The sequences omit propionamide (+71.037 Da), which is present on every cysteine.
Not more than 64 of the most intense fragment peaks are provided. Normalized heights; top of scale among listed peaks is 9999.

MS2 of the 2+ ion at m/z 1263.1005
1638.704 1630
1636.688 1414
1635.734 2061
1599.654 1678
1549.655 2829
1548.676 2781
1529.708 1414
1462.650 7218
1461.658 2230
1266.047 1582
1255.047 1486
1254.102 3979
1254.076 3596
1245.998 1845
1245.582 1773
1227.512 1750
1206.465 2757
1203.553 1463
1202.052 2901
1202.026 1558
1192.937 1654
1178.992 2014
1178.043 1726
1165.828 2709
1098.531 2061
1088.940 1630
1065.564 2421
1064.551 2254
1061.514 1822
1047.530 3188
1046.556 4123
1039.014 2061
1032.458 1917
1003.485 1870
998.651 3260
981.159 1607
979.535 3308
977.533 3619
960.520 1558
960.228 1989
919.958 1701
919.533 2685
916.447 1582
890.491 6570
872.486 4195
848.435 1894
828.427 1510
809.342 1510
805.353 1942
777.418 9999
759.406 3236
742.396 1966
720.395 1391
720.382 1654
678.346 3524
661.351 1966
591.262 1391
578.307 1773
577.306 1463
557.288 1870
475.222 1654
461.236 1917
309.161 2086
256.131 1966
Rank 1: GLYATATVISSPSTEELSQDQGDR
Match probability: 90%
Chemical formula: C105H169N29O43
Calculated monoisotopic mass: 2524.1929 Da
Bond coverage: 9 of 23
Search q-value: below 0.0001
From protein: Rap guanine nucleotide exchange factor 2 (RAPGEF2, Q9Y4G8)
Location: 1213-1236
Order not shown by the fragments: G1-L2, Y3-A6, P12-L17, S18-D20, Q21-R24
Annotated peaks: 777.418 is b8 | 890.491 is b9 | 872.486 is b9-H2O | 1046.556 is b11-H2O | 1254.102 is precursor-H2O(2+) | 977.533 is b10 | 678.346 is b7 | 759.406 is b8-H2O | 1548.676 is y14 | 1065.564 is b11 iso1 | 1064.551 is b11 | 1461.658 is y13 | 1635.734 is y15 | 805.353 is y7 | 1178.043 is y22(2+) | 475.222 is y4 | 809.342 is y15-H2O(2+) | 577.306 is b6

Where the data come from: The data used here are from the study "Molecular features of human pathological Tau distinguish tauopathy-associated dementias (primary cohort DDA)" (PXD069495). The sample was obtained from Homo sapiens. Pathological Tau was isolated from post-mortem brains of people with different tauopathies (Alzheimer disease, familial AD, chronic traumatic encephalopathy, corticobasal degeneration, Pick's disease, progressive supranuclear palsy, dementia with Lewy bodies) and healthy controls to map disease-specific post-translational modifications. This subset holds data-dependent acquisition runs of sarkosyl-insoluble Tau fractions from Alzheimer disease and chronic traumatic encephalopathy cases. Conditions of this sample: material: cerebral cortex; clinical group: chronic traumatic encephalopathy; extract: sarkosyl-insoluble fraction. The enzyme used for digestion was trypsin. The instrument in this experiment was timsTOF Pro.